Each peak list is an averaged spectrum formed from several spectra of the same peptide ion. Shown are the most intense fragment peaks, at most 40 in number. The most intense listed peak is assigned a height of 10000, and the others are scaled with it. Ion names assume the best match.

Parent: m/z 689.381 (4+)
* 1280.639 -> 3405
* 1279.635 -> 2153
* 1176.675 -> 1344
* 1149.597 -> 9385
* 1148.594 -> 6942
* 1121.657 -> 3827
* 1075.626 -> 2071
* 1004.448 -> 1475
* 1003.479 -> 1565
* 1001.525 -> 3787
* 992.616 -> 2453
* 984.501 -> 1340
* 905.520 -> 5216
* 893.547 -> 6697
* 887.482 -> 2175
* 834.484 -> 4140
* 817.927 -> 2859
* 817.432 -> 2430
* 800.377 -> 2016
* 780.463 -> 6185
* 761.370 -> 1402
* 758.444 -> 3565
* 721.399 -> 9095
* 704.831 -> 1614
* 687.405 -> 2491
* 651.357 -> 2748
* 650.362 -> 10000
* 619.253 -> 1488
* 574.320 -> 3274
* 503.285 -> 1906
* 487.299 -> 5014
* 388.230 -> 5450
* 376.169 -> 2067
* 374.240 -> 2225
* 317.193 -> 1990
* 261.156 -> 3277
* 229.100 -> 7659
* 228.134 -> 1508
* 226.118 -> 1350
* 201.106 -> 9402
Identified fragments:
y3 +AAR	317.193
y4 +A	388.230
y5 +V	487.299
y6 +Y	650.362
y7 +A	721.399
y8 +L	834.484
y9 +A	905.520
y11 +GI	1075.626
y12 +T	1176.675
y17²⁺	817.432
b8	780.463
b9 +L	893.547
b10 +V	992.616
b11 +E	1121.657
y6+i	651.357
y17²⁺+i	817.927
Hits:
* GVLKPGVELVEPTSGN[+0.9840]TGIALAYVAAAR | 0.90
Modifications: deamidation on N16 | Formula: C123H204N32O39 | Bond coverage: 13 of 27 | From protein: Cysteine synthase A (cysK, P0ABK5) | Location: 57-84

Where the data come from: Sample source (organism): Escherichia coli. The spectra were recorded with HCD fragmentation.